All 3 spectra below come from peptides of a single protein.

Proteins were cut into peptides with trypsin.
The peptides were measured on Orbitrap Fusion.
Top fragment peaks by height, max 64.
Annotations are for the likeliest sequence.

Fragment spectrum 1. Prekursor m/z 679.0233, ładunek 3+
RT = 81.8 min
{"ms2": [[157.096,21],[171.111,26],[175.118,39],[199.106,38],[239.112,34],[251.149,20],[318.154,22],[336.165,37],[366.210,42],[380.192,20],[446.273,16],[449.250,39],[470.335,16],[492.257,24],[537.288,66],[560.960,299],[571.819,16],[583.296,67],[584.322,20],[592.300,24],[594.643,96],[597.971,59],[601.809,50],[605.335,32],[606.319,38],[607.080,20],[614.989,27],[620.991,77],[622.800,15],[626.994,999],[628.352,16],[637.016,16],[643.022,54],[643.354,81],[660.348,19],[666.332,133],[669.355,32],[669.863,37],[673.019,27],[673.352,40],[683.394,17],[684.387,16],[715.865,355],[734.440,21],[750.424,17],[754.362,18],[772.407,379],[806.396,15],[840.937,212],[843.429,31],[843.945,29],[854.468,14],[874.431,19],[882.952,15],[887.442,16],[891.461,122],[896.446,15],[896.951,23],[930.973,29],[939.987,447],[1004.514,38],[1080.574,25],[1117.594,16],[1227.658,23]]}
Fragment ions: b2 at 157.096; int(AV) at 171.111; y1 at 175.118; int(PT) at 199.106; int(TH) at 239.112; int(HL) at 251.149; int(PTH-H2O) at 318.154; int(PTH) at 336.165; y6^2 at 366.210; y4 at 446.273; int(PTHL) at 449.250; b5 at 492.257; y9^2 at 537.288; y15^3 at 594.643; y10^2 at 601.809; b6 at 605.335; y16^3 at 626.994; y11^2 at 666.332; p-H2O^3 at 673.019; p-NH3^3 at 673.352; y12^2 at 715.865; y13^2 at 772.407; y14^2 at 840.937; y15-NH3^2 at 882.952; y15^2 at 891.461; b17^2 at 930.973; y16^2 at 939.987
Interpretation: GVPTHLVEELNDRETAVR (confidence 0.99)

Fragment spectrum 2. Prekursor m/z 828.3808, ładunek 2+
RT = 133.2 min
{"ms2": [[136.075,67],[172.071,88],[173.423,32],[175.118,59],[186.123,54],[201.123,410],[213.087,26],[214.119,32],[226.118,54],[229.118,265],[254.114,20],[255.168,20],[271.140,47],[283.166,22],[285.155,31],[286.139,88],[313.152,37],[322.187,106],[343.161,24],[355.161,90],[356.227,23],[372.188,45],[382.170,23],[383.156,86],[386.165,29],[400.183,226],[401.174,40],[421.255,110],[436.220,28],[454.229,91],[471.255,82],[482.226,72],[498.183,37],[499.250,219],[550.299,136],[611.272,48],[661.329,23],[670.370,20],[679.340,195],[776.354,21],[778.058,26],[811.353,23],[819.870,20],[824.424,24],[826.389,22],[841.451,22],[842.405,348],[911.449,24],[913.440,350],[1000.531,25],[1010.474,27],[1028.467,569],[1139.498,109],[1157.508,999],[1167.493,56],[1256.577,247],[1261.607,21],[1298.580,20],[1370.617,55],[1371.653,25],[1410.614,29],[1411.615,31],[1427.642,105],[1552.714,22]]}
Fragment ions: Y immonium at 136.075; int(GN) at 172.071; y1 at 175.118; int(NV-CO) at 186.123; a2 at 201.123; int(NV) at 214.119; b2 at 229.118; int(GNV) at 271.140; int(LGN) at 285.155; b3 at 286.139; y2 at 322.187; int(NVE) at 343.161; a4 at 372.188; b4-H2O at 382.170; b4-NH3 at 383.156; b4 at 400.183; y3 at 421.255; a5 at 471.255; b5-NH3 at 482.226; b5 at 499.250; y4 at 550.299; b6-NH3 at 611.272; y5-H2O at 661.329; y5 at 679.340; p-NH3^2 at 819.870; y6 at 842.405; y7 at 913.440; y8 at 1028.467; y9-H2O at 1139.498; y9 at 1157.508; y10 at 1256.577; y11 at 1370.617; y12-NH3 at 1410.614; y12-NH3 M+1 at 1411.615; y12 at 1427.642
Interpretation: DLGNVEDAYEEVFR (confidence 0.99)

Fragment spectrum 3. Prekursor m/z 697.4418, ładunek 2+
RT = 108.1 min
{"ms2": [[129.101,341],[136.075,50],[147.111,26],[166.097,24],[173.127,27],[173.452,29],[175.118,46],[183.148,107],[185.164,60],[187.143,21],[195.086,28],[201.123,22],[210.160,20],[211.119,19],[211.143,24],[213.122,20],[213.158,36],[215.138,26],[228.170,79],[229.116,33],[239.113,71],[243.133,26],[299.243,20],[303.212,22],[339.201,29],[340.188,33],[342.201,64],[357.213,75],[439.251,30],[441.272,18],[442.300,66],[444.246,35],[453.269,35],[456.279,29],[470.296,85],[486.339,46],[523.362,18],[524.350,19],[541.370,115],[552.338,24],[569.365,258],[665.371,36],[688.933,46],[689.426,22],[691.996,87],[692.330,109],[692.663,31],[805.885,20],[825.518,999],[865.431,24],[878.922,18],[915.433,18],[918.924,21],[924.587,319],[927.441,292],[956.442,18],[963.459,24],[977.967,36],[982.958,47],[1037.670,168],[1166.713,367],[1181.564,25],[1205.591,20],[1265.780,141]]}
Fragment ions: y1 at 175.118; int(IV-CO) at 185.164; int(VE-CO) at 201.123; b2-H2O at 210.160; b2-NH3 at 211.143; int(IV) at 213.158; int(EI-CO) at 215.138; b2 at 228.170; int(VE) at 229.116; int(EI) at 243.133; b3-H2O at 339.201; b3-NH3 at 340.188; int(VEI) at 342.201; b3 at 357.213; int(EIVP) at 439.251; int(VEIV) at 441.272; a4 at 442.300; b4-NH3 at 453.269; b4 at 470.296; y4 at 486.339; a5 at 541.370; b5-NH3 at 552.338; b5 at 569.365; p-NH3^2 at 688.933; y7 at 825.518; y8 at 924.587; y9 at 1037.670; y10 at 1166.713; y11 at 1265.780
Interpretation: KVEIVPLEVIVR (confidence 0.99)

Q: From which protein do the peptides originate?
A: Phosphoribosylaminoimidazole-succinocarboxamide synthase (purC, A0ABV1DBD9, Enterocloster hominis).

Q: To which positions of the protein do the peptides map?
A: GVPTHLVEELNDRETAVR (65-82), KVEIVPLEVIVR (83-94), DLGNVEDAYEEVFR (217-230).

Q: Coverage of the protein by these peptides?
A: 44 of 235 residues covered (19%).